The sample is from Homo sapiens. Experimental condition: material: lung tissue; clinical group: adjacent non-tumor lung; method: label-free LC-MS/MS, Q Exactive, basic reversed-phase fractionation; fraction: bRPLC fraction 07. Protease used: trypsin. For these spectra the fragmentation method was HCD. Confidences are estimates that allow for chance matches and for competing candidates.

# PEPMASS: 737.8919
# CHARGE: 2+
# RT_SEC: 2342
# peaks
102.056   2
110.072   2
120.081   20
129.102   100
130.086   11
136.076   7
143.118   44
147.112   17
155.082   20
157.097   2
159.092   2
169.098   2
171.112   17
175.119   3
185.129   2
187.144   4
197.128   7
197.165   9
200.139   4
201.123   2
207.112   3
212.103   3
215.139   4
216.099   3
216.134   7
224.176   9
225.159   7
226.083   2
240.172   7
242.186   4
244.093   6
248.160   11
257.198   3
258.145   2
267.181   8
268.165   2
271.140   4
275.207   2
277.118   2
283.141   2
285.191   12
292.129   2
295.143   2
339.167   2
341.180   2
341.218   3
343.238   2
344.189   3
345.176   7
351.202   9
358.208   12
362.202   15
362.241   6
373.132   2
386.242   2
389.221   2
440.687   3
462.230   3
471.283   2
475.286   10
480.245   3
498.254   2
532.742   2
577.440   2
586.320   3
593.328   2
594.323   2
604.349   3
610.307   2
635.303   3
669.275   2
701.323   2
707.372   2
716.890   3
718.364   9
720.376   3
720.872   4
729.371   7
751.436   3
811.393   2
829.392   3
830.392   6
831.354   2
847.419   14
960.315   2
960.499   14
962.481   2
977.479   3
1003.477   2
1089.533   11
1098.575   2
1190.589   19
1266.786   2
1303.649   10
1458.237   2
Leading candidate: [Carbamyl]-KLTELENELNTK (confidence 99%)
Mods: carbamylation on the N-terminus
Formula: C62H107N17O24
Theoretical neutral mass: 1473.7675 Da
Protein match: Afadin (AFDN, P55196)
Precursor neutral mass: 1473.769 Da
Residues whose order the peaks leave open: N7-E8
Peaks accounted for:
129.102,y1-H2O+
1190.589,y10+
147.112,y1+
362.202,y3+
847.419,y7+
960.499,y8+
285.191,b2+
130.086,y1-NH3+
1089.533,y9+
248.160,y2+
475.286,y4+
1303.649,y11+
718.364,y6+
267.181,b2-H2O+
729.371,p-NH3++
345.176,y3-NH3+
830.392,y7-NH3+
257.198,a2+
829.392,y7-H2O+
586.320,y5-H2O+
344.189,y3-H2O+
102.056,Imm-E
386.242,b3+
373.132,int(ENE)
498.254,b4-NH3+
268.165,b2-NH3+